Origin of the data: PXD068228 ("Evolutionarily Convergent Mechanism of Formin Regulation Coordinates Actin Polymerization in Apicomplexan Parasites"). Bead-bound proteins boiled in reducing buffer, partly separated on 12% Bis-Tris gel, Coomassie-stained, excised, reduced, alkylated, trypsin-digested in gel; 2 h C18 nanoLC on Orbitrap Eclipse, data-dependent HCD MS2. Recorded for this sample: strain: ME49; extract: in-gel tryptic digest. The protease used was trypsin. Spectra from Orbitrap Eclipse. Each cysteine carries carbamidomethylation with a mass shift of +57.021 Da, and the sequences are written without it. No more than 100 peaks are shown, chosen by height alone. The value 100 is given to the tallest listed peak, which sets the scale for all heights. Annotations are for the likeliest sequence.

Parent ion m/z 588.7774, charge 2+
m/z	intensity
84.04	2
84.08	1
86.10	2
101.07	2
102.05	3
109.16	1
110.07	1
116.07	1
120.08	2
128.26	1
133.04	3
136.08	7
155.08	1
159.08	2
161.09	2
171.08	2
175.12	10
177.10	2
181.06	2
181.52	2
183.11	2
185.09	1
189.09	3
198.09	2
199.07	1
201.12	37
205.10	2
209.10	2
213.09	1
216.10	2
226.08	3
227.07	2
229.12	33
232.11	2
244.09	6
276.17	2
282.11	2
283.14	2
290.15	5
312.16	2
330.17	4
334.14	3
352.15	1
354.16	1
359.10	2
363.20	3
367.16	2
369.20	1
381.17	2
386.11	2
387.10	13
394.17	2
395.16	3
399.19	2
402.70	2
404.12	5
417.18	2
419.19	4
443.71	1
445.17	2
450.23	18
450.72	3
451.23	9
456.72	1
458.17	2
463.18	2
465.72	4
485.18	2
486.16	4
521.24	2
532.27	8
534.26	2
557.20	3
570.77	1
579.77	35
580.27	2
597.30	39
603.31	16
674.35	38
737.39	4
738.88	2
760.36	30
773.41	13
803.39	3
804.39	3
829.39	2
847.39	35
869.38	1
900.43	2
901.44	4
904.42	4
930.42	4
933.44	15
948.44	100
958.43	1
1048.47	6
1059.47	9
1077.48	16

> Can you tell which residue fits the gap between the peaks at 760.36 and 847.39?
A gap of 87.03 fits serine (S), residue mass 87.03.

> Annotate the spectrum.
y1 +R at 175.12, y2 +T at 276.17, y3 +S at 363.20, y4 +S at 450.23, y5 +F at 597.30, y6 +Y at 760.36, y7 +S at 847.39, y8 +T at 948.44, y9 +E at 1077.48, b2 +VE at 229.12, b3 +T at 330.17, y5-H2O²⁺ at 290.15, y7-H2O at 829.39, y8-H2O at 930.42, y8-H2O²⁺ at 465.72, y9-H2O at 1059.47, b3-H2O at 312.16, b4-H2O at 399.19, a2 at 201.12, internal TS-CO at 161.09, internal TS-H2O at 171.08, internal TS at 189.09, imm. E-H2O at 84.04, imm. E at 102.05, imm. F at 120.08, imm. Y at 136.08

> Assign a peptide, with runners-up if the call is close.
VETSYFSSTR (highly likely)
Probably mixed in: QDCVAALEDR/2 at m/z 588.77, with b2 at 244.09, b3 at 404.12, y3 at 419.19, y4 at 532.27, y5 at 603.31, y6 at 674.35, y7 at 773.41, y8 at 933.44, y9 at 1048.47